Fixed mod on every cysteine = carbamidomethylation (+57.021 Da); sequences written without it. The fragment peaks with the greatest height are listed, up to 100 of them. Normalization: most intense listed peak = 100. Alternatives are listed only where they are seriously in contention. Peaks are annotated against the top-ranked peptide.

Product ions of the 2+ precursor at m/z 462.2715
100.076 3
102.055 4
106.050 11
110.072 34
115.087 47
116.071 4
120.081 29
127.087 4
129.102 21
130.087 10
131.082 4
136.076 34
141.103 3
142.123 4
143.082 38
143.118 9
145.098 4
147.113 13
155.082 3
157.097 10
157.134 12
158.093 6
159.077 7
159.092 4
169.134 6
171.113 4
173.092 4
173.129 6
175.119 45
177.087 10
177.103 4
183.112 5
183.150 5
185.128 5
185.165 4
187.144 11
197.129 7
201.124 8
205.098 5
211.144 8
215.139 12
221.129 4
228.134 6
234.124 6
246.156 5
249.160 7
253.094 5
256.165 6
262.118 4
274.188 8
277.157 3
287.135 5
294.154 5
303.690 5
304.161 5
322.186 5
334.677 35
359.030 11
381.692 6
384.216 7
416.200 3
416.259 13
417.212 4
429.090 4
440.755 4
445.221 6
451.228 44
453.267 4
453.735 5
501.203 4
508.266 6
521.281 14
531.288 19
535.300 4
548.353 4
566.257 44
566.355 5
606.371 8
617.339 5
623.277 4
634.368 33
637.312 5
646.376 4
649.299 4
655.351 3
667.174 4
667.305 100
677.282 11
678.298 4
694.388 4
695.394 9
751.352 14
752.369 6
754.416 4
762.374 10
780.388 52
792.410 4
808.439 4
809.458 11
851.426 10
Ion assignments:
| m/z | ion |
|---|---|
| 106.050 | y1 |
| 110.072 | imm. H |
| 129.102 | a2 |
| 157.097 | b2 |
| 159.077 | y2-H2O |
| 177.087 | y2 |
| 294.154 | b3 |
| 453.267 | p-H2O++ |
| 521.281 | b5 |
| 606.371 | a6 |
| 617.339 | b6-NH3 |
| 634.368 | b6 |
Likeliest peptide: VGHINIIAS
ID confidence: 0.70
Precursor neutral mass: 922.528 Da

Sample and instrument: Peptides were produced with trypsin as the protease. For these spectra the fragmentation method was HCD.